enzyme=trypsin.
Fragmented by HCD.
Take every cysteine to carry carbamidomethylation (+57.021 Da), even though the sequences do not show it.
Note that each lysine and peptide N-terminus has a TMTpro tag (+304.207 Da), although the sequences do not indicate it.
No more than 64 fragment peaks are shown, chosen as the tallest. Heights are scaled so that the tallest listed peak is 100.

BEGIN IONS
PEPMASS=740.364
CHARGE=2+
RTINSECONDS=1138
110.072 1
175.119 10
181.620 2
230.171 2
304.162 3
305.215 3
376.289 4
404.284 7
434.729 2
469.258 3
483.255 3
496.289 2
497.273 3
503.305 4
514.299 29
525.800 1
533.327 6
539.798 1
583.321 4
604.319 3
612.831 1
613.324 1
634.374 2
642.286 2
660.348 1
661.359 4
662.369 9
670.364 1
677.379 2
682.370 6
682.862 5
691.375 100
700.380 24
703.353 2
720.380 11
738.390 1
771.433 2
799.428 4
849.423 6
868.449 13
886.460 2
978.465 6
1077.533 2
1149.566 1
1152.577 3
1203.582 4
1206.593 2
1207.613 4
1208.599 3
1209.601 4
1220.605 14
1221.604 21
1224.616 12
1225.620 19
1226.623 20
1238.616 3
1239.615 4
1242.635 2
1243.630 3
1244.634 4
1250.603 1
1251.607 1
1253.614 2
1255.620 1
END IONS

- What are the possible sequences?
  VEEHS[Phospho]PLER - secure

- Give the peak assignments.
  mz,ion
175.119,y1+
304.162,y2+
514.299,y4+
404.284,b1+
533.327,b2+
662.369,b3+
799.428,b4+
496.289,y4-H2O+
497.273,y4-NH3+
583.321,y5-H3PO4+
720.380,y6-H3PO4+
849.423,y7-H3PO4+
978.465,y8-H3PO4+
868.449,b5-H3PO4+
434.729,b5-H3PO4++
483.255,b6-H3PO4++
539.798,b7-H3PO4++
604.319,b8-H3PO4++
376.289,a1+
634.374,a3+
771.433,a4+
691.375,prec-H3PO4++
110.072,imm H
305.215,cleaved tag

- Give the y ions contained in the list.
  y1, y2 and y4.

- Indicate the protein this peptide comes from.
  Voltage-dependent L-type calcium channel subunit beta-3 (Cacnb3, P54285), residues 389 to 397.

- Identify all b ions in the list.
  b1, b2, b3 and b4.